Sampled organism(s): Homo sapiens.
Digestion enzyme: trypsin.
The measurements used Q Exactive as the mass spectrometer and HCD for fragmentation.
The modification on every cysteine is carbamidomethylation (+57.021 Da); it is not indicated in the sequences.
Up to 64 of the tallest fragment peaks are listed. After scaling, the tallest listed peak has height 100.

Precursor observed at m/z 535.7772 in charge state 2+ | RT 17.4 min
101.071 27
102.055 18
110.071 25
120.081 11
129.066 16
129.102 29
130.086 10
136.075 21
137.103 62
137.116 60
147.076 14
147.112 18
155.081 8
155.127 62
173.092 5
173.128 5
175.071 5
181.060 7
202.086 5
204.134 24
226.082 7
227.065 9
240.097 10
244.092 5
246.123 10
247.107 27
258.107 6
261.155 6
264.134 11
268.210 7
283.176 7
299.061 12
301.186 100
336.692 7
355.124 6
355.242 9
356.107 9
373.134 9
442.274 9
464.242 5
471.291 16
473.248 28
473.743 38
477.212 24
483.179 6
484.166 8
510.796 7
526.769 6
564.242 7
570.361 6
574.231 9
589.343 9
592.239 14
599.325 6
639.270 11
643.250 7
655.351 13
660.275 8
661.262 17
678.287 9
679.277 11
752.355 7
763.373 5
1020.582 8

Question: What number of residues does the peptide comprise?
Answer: It contains 10 residues.

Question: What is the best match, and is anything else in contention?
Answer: QDEQVGLPGK [0.99]

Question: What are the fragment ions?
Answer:
  101.07 a1
  102.06 imm. E
  129.10 y1-H2O
  130.09 y1-NH3
  147.11 y1
  204.13 y2
  226.08 b2-H2O
  227.07 b2-NH3
  244.09 b2
  283.18 y3-H2O
  301.19 y3
  355.12 b3-H2O
  356.11 b3-NH3
  373.13 b3
  471.29 y5
  483.18 b4-H2O
  484.17 b4-NH3
  526.77 precursor-H2O++
  570.36 y6
  639.27 b6-H2O
  752.36 b7-H2O

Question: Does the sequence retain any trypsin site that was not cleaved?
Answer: Zero.